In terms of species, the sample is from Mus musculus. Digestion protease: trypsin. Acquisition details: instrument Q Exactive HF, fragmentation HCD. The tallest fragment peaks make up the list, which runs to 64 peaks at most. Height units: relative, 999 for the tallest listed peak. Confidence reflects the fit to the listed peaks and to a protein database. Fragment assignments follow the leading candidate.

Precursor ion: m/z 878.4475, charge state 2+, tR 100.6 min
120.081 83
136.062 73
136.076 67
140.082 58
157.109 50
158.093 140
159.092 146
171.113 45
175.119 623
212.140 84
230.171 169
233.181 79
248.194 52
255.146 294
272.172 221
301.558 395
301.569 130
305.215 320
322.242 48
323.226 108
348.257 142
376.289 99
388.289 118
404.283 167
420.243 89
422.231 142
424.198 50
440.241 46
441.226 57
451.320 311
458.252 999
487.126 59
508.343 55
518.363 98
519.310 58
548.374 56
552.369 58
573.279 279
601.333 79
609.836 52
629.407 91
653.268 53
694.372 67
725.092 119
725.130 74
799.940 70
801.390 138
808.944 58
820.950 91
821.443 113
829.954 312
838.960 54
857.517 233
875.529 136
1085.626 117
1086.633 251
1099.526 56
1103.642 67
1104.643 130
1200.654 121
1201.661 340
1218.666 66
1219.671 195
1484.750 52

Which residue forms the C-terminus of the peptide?
Arginine (R).

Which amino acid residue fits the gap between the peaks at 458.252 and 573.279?
The step is 115.027; aspartate (D) has residue mass 115.027 and matches it.

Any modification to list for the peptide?
Yes, the peptide has a TMTpro tag on the N-terminus and phosphorylation on S3.

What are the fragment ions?
458.252 (y3), 175.119 (y1), 305.215 (cleaved tag), 255.146 (y2-NH3), 573.279 (y4), 857.517 (b5-H3PO4), 272.172 (y2), 404.283 (b1), 159.092 (imm W), 158.093 (y1-NH3), 801.390 (y6), 1200.654 (b8-H3PO4), 1085.626 (b7-H3PO4), 376.289 (a1), 629.407 (b3-H3PO4), 441.226 (y3-NH3), 157.109 (y1-H2O), 440.241 (y3-H2O)

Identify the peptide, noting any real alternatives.
(+304.21)-VRS(+79.97)LDLDDWPR [fairly high]

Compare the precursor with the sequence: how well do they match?
The calculated value is m/z 878.4411, and the resulting error is +7.2 ppm.

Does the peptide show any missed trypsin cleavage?
The count is 1, after R2.

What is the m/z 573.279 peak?
m/z 573.279 is labelled y4, which refers to the last 4 residues (DWPR), charge 1+.